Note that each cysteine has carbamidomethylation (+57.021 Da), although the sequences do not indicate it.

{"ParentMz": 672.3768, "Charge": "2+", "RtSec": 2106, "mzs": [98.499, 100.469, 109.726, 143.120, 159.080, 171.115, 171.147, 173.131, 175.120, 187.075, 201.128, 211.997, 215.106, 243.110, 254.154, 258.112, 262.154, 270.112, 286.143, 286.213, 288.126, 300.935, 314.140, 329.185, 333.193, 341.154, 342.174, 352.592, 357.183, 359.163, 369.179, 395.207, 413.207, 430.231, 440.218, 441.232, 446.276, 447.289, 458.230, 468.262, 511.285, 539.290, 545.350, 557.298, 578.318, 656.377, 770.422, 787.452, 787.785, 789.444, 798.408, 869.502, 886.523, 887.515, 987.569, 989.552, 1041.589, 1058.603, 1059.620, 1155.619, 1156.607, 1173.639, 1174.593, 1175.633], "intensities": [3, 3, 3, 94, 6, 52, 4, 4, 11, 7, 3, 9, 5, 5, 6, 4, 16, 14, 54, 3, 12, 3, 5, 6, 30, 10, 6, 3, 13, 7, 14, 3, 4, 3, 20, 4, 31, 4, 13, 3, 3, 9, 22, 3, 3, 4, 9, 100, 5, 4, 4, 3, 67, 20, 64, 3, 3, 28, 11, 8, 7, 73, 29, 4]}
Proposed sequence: AVDATVNQVLASR
Estimated probability: 0.99
Other possibilities: none close
Modifications: none
Molecular formula: C56H98N18O20
Theoretical neutral mass: 1342.7205 Da
Mass error: +13.8 ppm
Explained intensity: 78%
From protein: Protein disulfide-isomerase A6 (PDIA6, Q15084)
Cleavage: one end was not made by the enzyme
Peak annotations:
143.120 a2
159.080 int. AS
171.115 b2
175.120 y1
187.075 int. DA
215.106 int. VD
243.110 int. NQ
262.154 y2
286.143 b3
329.185 a4
333.193 y3
357.183 b4
440.218 b5-H2O
446.276 y4
458.230 b5
539.290 b6-H2O
545.350 y5
557.298 b6
578.318 y11-H2O++
656.377 y6-NH3
770.422 y7-NH3
787.452 y7
869.502 y8-NH3
886.523 y8
987.569 y9
1041.589 y10-NH3
1058.603 y10
1155.619 y11-H2O
1156.607 y11-NH3
1173.639 y11

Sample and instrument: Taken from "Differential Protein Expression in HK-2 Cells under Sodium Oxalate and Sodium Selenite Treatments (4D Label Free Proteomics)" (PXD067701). organism=Homo sapiens. Conditions of this sample: strain: HK-2; material: cells. Cleaved with trypsin. The measurements used Q Exactive as the mass spectrometer and HCD for fragmentation.